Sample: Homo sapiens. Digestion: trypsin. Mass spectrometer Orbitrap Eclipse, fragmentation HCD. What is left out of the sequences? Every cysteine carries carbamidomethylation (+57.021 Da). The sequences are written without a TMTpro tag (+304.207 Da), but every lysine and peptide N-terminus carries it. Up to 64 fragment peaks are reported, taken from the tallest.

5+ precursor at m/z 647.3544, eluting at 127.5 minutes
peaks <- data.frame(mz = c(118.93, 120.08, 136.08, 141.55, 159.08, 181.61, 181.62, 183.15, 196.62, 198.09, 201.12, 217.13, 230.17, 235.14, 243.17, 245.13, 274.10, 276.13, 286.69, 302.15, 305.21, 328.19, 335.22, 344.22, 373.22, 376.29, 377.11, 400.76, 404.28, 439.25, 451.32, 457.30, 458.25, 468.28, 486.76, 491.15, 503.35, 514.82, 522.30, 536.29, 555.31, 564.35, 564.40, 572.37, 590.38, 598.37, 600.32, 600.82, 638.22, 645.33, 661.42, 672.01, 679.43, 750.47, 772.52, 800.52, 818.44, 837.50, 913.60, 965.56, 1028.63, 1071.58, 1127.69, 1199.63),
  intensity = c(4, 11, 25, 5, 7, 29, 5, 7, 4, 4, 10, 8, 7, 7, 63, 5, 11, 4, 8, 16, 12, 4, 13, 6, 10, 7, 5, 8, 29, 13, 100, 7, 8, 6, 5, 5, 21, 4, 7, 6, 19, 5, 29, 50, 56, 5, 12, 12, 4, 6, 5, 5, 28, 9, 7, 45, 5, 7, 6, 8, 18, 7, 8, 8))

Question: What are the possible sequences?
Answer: VVSPIIDVINM[+15.9949]DNFQYVGASADLK - 99%

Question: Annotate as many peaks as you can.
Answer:
451.32,y1 +K
564.40,y2 +L
679.43,y3 +D
750.47,y4 +A
837.50,y5 +S
965.56,y7 +GA
404.28,b1 +V
503.35,b2 +V
590.38,b3 +S
800.52,b5 +PI
913.60,b6 +I
1028.63,b7 +D
1127.69,b8 +V
661.42,y3-H2O
572.37,b3-H2O
376.29,a1
772.52,a5
159.08,int AS
274.10,int SAD
276.13,int FQ
328.19,int IDV
377.11,int NM[+15.9949]D
439.25,int PIID
491.15,int NM[+15.9949]DN
120.08,F immonium
136.08,Y immonium
305.21,tag ion

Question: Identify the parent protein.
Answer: Polypeptide N-acetylgalactosaminyltransferase 2 (GALNT2, Q10471), residues 248 to 271.